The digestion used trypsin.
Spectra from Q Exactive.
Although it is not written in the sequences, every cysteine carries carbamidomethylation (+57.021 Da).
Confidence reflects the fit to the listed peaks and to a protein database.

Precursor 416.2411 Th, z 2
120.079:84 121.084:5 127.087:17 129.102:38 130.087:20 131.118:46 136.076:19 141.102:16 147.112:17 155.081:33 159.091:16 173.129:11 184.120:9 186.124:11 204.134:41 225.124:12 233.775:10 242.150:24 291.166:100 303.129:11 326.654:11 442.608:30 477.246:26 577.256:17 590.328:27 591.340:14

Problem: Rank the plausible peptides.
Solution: LQIWSGK (99%)

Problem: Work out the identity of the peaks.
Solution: 129.102 [y1-18]; 130.087 [y1-17]; 147.112 [y1]; 159.091 [immonium W]; 186.124 [y2-18]; 204.134 [y2]; 225.124 [b2-17]; 242.150 [b2]; 291.166 [y3]; 477.246 [y4]; 590.328 [y5]